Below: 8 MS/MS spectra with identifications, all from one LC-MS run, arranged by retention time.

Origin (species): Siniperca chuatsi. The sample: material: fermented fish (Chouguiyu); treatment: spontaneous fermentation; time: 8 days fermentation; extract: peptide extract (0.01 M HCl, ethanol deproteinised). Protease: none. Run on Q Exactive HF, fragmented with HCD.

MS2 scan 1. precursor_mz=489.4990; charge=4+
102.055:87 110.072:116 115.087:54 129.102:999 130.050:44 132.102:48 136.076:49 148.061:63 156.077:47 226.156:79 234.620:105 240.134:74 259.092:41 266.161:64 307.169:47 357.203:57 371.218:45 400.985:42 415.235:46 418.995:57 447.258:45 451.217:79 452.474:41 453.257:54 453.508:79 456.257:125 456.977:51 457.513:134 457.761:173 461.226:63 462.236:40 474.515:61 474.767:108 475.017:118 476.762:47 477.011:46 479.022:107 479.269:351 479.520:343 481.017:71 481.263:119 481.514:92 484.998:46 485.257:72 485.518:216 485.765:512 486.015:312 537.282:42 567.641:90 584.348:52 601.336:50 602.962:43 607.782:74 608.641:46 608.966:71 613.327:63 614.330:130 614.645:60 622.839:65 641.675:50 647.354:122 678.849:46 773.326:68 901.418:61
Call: SDRHGGYKPTDKHKTDL
Confidence: very likely
Share of listed intensity explained: 11%
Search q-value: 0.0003
Annotated peaks:
132.102: y1
613.327: y5
307.169: y5++
371.218: y6++
773.326: b7
901.418: b8
451.217: b8++
607.782: b11++
608.641: b16+++
484.998: precursor-H2O++++
110.072: imm. H
136.076: imm. Y

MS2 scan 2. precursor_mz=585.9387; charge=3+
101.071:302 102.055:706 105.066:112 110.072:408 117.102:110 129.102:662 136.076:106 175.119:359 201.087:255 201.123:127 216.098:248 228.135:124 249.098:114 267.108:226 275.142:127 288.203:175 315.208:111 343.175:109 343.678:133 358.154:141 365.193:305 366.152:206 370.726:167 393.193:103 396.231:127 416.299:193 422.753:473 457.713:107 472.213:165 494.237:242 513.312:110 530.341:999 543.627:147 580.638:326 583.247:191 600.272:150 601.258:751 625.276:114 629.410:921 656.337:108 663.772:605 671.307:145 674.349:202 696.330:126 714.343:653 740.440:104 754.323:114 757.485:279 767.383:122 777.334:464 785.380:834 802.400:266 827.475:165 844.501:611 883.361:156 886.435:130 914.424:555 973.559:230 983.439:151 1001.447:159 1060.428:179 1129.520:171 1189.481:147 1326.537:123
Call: VQHEMEEAQERADIA
Confidence: near certain
Share of listed intensity explained: 26%
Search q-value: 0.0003
Annotated peaks:
674.349: y6
802.400: y7
228.135: b2
365.193: b3
494.237: b4
625.276: b5
754.323: b6
883.361: b7
777.334: b13++
656.337: y6-H2O
785.380: y7-NH3
393.193: y7-NH3++
101.071: imm. Q
102.055: imm. E
110.072: imm. H

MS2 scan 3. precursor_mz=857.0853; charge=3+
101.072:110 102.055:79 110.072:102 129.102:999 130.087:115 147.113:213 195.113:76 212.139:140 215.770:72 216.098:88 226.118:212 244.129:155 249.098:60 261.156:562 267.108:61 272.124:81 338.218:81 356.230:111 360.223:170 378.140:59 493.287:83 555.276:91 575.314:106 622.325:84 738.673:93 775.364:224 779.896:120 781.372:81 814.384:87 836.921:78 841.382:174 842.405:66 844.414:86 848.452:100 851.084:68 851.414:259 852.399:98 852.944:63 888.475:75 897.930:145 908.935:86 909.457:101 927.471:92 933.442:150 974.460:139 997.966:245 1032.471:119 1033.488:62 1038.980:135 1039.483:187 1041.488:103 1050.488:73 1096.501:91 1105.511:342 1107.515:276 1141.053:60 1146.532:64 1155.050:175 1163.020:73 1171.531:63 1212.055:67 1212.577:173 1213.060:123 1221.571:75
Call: KVQHEMEEAQERADIAESQVNK
Confidence: near certain
Share of listed intensity explained: 80%
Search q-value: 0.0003
Annotated peaks:
147.113: y1
261.156: y2
360.223: y3
575.314: y5
888.475: y8
779.896: y14++
844.414: y15++
908.935: y16++
974.460: y17++
1038.980: y18++
1107.515: y19++
738.673: y19+++
1171.531: y20++
814.384: y21+++
356.230: b3
493.287: b4
622.325: b5
841.382: b14++
897.930: b15++
933.442: b16++
997.966: b17++
1041.488: b18++
1105.511: b19++
1155.050: b20++
1212.055: b21++
129.102: y1-H2O
130.087: y1-NH3
244.129: y2-NH3
1163.020: y20-NH3++
1212.577: y21-NH3++
338.218: b3-H2O
775.364: b13-NH3++
1032.471: b18-H2O++
1096.501: b19-H2O++
1146.532: b20-NH3++
851.084: precursor-H2O+++
851.414: precursor-NH3+++
216.098: int SQ
249.098: int HE-H2O
267.108: int HE
101.072: imm. Q
102.055: imm. E
110.072: imm. H
1039.483: y18++ isotope

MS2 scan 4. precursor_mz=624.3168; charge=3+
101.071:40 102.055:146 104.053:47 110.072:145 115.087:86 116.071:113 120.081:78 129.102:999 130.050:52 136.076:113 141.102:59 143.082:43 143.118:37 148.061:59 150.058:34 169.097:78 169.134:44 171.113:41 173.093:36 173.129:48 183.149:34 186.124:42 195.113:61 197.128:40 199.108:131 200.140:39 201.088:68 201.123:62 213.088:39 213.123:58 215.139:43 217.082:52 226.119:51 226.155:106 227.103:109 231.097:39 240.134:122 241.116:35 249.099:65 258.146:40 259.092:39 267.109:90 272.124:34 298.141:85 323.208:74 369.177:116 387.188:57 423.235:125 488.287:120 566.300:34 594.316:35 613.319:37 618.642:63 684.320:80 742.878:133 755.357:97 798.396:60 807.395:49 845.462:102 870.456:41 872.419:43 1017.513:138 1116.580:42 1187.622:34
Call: KEEPAEAVGDWRKNIE
Confidence: very likely
Share of listed intensity explained: 32%
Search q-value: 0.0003
Annotated peaks:
148.061: y1
845.462: y6
423.235: y6++
1017.513: y8
1116.580: y9
1187.622: y10
594.316: y10++
742.878: y13++
807.395: y14++
258.146: b2
387.188: b3
684.320: b6
755.357: b7
130.050: y1-H2O
798.396: y14-H2O++
240.134: b2-H2O
241.116: b2-NH3
369.177: b3-H2O
618.642: precursor-NH3+++
272.124: int AEA
298.141: int EPA
102.055: imm. E

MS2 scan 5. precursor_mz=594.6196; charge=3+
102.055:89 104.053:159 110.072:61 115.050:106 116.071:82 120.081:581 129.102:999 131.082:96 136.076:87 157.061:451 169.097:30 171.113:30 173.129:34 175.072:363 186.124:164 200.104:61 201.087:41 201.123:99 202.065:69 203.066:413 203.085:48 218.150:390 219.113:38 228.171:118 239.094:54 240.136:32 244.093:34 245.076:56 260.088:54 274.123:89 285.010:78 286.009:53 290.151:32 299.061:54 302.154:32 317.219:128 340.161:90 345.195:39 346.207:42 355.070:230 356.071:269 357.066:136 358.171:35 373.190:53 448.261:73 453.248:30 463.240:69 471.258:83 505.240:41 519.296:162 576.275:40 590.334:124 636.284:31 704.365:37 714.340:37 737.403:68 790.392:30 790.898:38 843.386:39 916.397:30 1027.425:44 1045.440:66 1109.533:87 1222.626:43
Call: SDGDGKIGADEFAAMVKA
Confidence: near certain
Share of listed intensity explained: 52%
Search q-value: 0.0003
Annotated peaks:
218.150: y2
317.219: y3
448.261: y4
519.296: y5
590.334: y6
737.403: y7
1109.533: y11
1222.626: y12
704.365: y14++
790.392: y16++
203.066: b2
260.088: b3
916.397: b10
1045.440: b11
201.123: y2-NH3
1027.425: b11-H2O
175.072: a2
171.113: int IG
186.124: int GK
203.085: int AM
219.113: int FA
228.171: int VK
244.093: int GAD
245.076: int DE
274.123: int AAM
290.151: int FAA
302.154: int AMV
358.171: int GDGK
373.190: int AAMV
102.055: imm. E
104.053: imm. M
120.081: imm. F
790.898: y16++ isotope

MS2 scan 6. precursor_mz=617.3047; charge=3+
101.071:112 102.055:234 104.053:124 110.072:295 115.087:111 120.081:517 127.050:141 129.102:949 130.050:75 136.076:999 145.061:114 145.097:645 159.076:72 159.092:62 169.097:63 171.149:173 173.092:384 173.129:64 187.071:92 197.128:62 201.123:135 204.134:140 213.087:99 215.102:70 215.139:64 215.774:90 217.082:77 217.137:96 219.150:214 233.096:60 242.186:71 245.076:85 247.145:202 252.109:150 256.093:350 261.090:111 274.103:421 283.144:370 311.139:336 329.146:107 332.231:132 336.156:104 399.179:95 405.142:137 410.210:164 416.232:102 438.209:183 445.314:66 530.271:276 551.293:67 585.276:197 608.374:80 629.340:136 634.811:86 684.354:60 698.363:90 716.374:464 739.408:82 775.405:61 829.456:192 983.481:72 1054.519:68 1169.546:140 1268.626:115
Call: TAYFVVDADEMYLKGK
Confidence: near certain
Share of listed intensity explained: 44%
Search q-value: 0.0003
Annotated peaks:
204.134: y2
332.231: y3
445.314: y4
608.374: y5
739.408: y6
983.481: y8
1054.519: y9
1169.546: y10
585.276: y10++
1268.626: y11
634.811: y11++
684.354: y12++
173.092: b2
336.156: b3
129.102: y1-H2O
145.097: a2
102.055: imm. E
104.053: imm. M
120.081: imm. F
136.076: imm. Y

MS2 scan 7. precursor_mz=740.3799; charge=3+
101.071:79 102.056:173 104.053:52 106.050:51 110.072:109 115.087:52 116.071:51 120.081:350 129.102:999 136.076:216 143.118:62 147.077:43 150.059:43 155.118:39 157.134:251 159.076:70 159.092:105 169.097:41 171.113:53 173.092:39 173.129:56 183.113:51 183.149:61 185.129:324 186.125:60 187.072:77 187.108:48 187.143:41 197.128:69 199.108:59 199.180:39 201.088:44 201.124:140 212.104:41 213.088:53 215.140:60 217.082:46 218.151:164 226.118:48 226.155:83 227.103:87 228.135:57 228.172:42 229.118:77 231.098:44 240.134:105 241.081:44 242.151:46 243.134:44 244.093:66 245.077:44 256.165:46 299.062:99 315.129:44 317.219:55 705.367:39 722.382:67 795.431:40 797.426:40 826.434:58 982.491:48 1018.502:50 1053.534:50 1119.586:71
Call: LAAGDSDGDGKIGVDEFAALVKA
Confidence: very likely
Share of listed intensity explained: 31%
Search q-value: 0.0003
Annotated peaks:
218.151: y2
317.219: y3
795.431: y16++
982.491: y20++
1053.534: y22++
185.129: b2
256.165: b3
201.124: y2-NH3
157.134: a2
228.172: a3
244.093: int AGD
315.129: int AAGD
102.056: imm. E
120.081: imm. F

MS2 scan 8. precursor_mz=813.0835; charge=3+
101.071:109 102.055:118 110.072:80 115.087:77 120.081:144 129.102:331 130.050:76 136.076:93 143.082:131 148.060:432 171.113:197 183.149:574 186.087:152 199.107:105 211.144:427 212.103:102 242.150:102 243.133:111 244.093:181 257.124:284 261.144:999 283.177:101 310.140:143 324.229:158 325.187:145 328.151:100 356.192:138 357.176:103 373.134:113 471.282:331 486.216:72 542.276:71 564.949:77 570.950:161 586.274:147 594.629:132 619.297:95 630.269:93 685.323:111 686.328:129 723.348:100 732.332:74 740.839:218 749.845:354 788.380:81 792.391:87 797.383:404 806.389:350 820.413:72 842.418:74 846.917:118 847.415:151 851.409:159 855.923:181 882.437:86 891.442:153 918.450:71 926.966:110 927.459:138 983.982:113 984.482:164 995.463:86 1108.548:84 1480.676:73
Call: EPTPGKMQGSLEDQIVAANPLLE
Confidence: very likely
Share of listed intensity explained: 80%
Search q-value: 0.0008
Annotated peaks:
148.060: y1
261.144: y2
471.282: y4
328.151: b3
749.845: b14++
806.389: b15++
855.923: b16++
891.442: b17++
926.966: b18++
983.982: b19++
130.050: y1-H2O
243.133: y2-H2O
310.140: b3-H2O
723.348: b7-H2O
851.409: b8-H2O
995.463: b10-H2O
1108.548: b11-H2O
619.297: b12-H2O++
1480.676: b14-H2O
740.839: b14-H2O++
797.383: b15-H2O++
846.917: b16-H2O++
847.415: b16-NH3++
882.437: b17-H2O++
918.450: b18-NH3++
102.055: a1
199.107: a2
115.087: int AA-CO
143.082: int AA
171.113: int VA
183.149: int PL-CO
186.087: int QG
211.144: int PL
212.103: int NP
242.150: int QI
244.093: int DQ
257.124: int AAN
283.177: int PGK
324.229: int PLL
325.187: int NPL
356.192: int VAAN
357.176: int DQI
373.134: int EDQ
542.276: int PGKMQ
101.071: imm. Q
984.482: b19++ isotope